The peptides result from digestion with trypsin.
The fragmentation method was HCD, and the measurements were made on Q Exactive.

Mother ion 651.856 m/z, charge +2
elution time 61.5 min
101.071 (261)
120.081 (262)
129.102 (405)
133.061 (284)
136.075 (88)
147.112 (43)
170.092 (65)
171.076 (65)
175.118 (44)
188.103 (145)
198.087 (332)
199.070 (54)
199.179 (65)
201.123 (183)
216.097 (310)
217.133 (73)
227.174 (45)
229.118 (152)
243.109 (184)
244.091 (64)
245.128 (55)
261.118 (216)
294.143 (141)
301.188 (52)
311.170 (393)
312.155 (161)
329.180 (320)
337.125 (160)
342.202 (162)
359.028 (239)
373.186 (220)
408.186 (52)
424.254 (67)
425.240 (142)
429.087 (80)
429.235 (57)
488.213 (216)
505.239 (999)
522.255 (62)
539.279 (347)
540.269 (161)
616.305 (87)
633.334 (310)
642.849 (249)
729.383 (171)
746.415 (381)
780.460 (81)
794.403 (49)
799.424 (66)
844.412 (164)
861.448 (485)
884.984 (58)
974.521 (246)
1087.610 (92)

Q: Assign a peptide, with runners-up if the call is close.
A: QSLLDLKPFQN
Probability correct: 99%
Other contenders: none in contention

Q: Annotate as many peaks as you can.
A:
a1 101.07
imm(F) 120.08
y1 133.06
a2 188.10
b2-H2O 198.09
b2-NH3 199.07
LL-CO internal 199.18
SL internal 201.12
b2 216.10
PF-CO internal 217.13
LL internal 227.17
LD internal 229.12
y2-H2O 243.11
y2-NH3 244.09
PF internal 245.13
y2 261.12
a3 301.19
b3-H2O 311.17
b3-NH3 312.16
b3 329.18
LLD internal 342.20
PFQ internal 373.19
y3 408.19
b4-H2O 424.25
b4-NH3 425.24
SLLD internal 429.24
y4-NH3 488.21
y4 505.24
b5-H2O 539.28
b5-NH3 540.27
y5-NH3 616.31
y5 633.33
prec-H2O 2+ 642.85
y6-NH3 729.38
y6 746.42
b7-H2O 780.46
y7-NH3 844.41
y7 861.45
y8 974.52
y9 1087.61

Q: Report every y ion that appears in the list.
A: y1, y2, y3, y4, y5, y6, y7, y8 and y9.

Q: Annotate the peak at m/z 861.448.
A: The peak at m/z 861.448 is y7: the last 7 residues (DLKPFQN), charge 1+.

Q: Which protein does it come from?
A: N-terminal acetyltransferase B complex subunit MDM20 (MDM20, Q12387), residues 181 to 191.

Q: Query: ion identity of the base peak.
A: The ion at m/z 505.239 is y4, corresponding to the last 4 residues (PFQN), charge 1+.